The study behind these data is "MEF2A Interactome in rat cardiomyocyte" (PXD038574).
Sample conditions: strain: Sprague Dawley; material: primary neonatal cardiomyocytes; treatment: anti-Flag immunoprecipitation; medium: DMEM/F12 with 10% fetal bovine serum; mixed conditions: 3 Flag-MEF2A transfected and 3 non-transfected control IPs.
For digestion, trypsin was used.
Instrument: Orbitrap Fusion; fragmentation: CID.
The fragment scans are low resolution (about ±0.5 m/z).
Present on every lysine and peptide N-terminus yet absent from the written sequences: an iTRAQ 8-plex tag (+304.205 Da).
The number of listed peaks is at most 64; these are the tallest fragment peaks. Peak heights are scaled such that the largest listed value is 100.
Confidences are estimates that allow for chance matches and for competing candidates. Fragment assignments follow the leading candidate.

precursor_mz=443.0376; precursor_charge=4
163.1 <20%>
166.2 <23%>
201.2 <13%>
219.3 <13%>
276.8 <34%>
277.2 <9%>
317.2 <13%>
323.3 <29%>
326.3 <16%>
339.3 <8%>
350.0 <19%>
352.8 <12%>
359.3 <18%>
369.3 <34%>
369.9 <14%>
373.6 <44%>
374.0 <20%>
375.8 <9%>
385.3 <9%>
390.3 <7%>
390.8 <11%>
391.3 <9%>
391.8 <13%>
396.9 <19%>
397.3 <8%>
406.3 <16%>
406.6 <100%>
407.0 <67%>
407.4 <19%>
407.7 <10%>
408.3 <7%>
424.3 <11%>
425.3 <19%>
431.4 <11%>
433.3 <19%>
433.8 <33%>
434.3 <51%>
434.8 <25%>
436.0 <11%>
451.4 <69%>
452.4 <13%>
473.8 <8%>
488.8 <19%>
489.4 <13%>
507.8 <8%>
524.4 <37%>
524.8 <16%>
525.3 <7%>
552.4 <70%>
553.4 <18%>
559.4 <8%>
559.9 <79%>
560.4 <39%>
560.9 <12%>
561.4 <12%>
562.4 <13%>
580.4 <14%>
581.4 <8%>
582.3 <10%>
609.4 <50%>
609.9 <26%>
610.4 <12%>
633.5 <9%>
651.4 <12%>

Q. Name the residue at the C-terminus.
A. Residue: lysine (K).

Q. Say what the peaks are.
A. {"451.4": "y(1) +K", "552.4": "y(2) +T", "276.8": "y(2) 2+", "651.4": "y(3) +V", "397.3": "y(5) 2+ +AA", "369.3": "b(1) 2+ +K", "488.8": "b(4) 2+ +PAA", "524.4": "b(5) 2+ +A", "559.9": "b(6) 2+ +A", "609.4": "b(7) 2+ +V", "452.4": "y(1) isotope", "553.4": "y(2) isotope"}

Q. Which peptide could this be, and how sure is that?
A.
1) KPAAAAVTK (prob. 98%)

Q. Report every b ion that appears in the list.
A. b1, b4, b5, b6 and b7.

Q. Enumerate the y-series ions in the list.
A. y1, y2, y3 and y5.